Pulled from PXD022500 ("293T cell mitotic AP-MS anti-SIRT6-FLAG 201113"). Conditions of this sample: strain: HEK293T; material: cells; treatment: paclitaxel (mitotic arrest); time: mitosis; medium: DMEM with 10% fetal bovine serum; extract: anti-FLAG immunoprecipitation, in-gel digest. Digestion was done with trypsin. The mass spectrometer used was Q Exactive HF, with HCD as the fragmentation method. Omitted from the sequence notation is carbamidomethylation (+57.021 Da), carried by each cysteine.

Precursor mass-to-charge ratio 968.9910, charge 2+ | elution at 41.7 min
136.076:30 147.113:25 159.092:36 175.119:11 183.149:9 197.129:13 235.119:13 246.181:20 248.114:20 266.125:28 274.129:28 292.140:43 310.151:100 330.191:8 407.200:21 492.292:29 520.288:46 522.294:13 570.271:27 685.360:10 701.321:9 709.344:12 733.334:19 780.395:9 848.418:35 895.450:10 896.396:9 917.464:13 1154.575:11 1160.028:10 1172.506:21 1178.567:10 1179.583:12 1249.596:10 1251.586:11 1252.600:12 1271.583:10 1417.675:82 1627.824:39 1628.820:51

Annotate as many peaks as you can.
{"147.113": "y1", "246.181": "y2", "522.294": "y4", "685.360": "y5", "848.418": "y6", "1178.567": "y9", "1249.596": "y10", "1417.675": "y12", "709.344": "y12²⁺", "1627.824": "y14", "310.151": "b3", "407.200": "b4", "520.288": "b5", "1252.600": "b12", "292.140": "b3-H2O", "492.292": "a5", "235.119": "int HP", "570.271": "int PAACGI", "136.076": "imm(Y)", "1628.820": "y14 isotope"}

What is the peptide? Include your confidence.
ATHPIPAACGIYYFEVK
Estimated probability: 99%

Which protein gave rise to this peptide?
Ran-binding protein 10 (RANBP10, Q6VN20), residues 92 to 108; the same sequence is also encoded elsewhere (other genes: 1).

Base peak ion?
The ion observed at m/z 310.151 is b3. It represents the first 3 residues (ATH), charge 1+.